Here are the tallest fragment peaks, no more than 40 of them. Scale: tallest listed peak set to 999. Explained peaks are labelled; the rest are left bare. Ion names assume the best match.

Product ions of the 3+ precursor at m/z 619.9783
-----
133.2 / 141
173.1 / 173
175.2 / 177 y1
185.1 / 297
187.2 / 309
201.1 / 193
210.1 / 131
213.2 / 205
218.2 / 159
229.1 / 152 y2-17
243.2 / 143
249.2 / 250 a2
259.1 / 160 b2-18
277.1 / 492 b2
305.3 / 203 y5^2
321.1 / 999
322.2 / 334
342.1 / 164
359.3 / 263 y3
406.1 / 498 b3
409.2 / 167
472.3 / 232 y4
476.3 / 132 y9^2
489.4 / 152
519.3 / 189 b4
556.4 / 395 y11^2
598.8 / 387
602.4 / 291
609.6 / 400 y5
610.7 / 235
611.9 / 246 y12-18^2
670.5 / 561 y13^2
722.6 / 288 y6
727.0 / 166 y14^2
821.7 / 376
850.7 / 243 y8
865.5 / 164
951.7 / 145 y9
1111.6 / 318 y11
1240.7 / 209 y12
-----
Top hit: M(ox)EEIVEGCTGALHILAR (0.99)
Molecular formula: C78H132N22O26S2 | Monoisotopic mass: 1856.9125 Da | Error: +0.3 ppm | Backbone bonds with an ion: 12 of 16 | Neutral mass: 1856.913 Da | Order not fixed by the main ion series: M1-E2, G7-C8, G10-A11, L15-A16

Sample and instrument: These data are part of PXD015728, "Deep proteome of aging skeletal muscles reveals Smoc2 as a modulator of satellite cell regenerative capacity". The sample originates from Homo sapiens. The proteins underwent trypsin digestion. Instrument = Orbitrap Fusion Lumos. Fragment tolerance: 0.5 m/z.